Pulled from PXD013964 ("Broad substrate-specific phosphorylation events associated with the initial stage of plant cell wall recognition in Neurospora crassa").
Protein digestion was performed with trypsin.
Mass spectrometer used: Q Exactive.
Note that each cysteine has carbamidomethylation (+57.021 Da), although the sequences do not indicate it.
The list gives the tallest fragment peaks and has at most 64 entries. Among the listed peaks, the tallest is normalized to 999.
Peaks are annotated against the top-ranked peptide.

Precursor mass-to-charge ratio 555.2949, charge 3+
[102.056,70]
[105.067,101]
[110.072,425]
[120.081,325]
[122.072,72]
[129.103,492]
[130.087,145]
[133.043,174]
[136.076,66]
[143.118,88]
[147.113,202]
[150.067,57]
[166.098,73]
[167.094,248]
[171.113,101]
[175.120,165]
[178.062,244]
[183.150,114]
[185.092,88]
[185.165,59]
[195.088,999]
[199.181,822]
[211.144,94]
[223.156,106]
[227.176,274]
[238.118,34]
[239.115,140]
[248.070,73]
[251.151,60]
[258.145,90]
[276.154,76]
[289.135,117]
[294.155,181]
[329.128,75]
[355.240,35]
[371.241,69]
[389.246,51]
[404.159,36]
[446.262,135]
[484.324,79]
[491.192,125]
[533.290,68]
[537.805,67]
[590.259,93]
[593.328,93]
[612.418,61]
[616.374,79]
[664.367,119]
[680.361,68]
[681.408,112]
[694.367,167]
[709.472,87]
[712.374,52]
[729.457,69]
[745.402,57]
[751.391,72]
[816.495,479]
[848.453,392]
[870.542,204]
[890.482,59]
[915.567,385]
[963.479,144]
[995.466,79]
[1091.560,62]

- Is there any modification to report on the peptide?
  The answer is no.

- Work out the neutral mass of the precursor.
  1662.863 Da, obtained as 3 × (m/z − 1.00728).

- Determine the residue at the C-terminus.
  Lysine, written K.

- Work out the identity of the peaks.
  a2 at 199.181, y1-H2O at 129.103, y8 at 848.453, imm(F) at 120.081, b2 at 227.176, y1 at 147.113, imm(C(cam)) at 133.043, y1-NH3 at 130.087, y9 at 963.479, y4 at 446.262, int. SCKD at 491.192, y6 at 664.367, y5 at 593.328, y2-H2O at 258.145, y2 at 276.154, y7 at 751.391, imm(E) at 102.056, int. CKD at 404.159

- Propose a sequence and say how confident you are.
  {"LIVSCKDPSAFGLEK": "99%"}

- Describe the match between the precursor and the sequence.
  Expected m/z 555.2956; deviation -1.3 ppm.

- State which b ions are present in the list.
  b2.

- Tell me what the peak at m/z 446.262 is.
  m/z 446.262: y4, the last 4 residues (GLEK), charge 1+.

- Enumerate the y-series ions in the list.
  y1, y2, y4, y5, y6, y7, y8 and y9.